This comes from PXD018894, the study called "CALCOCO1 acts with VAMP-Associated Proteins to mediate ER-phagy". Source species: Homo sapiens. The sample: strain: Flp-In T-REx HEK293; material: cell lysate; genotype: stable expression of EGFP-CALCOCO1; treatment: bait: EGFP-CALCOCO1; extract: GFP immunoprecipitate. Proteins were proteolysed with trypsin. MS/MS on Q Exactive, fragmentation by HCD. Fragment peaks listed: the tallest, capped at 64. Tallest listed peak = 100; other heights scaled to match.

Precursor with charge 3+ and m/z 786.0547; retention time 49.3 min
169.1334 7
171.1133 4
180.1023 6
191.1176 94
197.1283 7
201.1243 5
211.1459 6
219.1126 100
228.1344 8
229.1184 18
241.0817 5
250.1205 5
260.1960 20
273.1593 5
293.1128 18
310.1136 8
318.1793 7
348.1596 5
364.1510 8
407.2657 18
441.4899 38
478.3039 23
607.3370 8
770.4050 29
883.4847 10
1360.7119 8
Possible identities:
1. FAVEEGDHLTM[+15.9949]LNIYEAFIK 90%
Mods: oxidation on M11
Chemical formula: C108H162N24O33S
Theoretical neutral mass: 2355.1457 Da
Precursor error: -1.4 ppm
Intensity explained: 80%
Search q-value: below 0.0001
Taxon: Homo sapiens
Order not shown by the fragments: F1-A2, E4-N13, I19-K20
Peak annotations: internal AV at 171.1133, a2+ at 191.1176, internal VE-CO at 201.1243, b2+ at 219.1126, internal LN at 228.1344, internal VE at 229.1184, y2+ at 260.1960, internal YE at 293.1128, internal GDH at 310.1136, b3+ at 318.1793, internal YEA at 364.1510, y3+ at 407.2657, y4+ at 478.3039, y5+ at 607.3370, y6+ at 770.4050, y7+ at 883.4847